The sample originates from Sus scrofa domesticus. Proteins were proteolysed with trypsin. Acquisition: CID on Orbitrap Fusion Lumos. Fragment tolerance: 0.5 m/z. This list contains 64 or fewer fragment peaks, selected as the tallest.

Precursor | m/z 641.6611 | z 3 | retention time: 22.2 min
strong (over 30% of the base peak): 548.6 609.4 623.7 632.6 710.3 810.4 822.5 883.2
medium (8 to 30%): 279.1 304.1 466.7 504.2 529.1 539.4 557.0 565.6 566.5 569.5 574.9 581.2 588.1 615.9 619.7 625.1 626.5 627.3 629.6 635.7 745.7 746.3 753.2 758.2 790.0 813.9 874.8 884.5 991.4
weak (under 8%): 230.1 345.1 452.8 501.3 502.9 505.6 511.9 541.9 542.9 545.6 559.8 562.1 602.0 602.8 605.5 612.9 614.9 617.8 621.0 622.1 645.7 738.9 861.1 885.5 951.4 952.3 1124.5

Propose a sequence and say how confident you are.
[TMT6plex]-DK[TMT6plex]TEGTAEEAEER
Probability correct: 0.99
Runners-up: none

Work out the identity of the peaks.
{"810.4": "b_11^2", "710.3": "b_9^2", "874.8": "b_12^2", "304.1": "y_2", "466.7": "b_4^2", "581.2": "b_7^2", "790.0": "y_12^2", "635.7": "p-18^3", "504.2": "y_4", "991.4": "y_9", "746.3": "b_10^2", "345.1": "b_1"}

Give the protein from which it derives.
Nuclear receptor corepressor 1 (NCOR1, A0A8D1C4A2), residues 561 to 573; number of other genes with the same peptide: 22.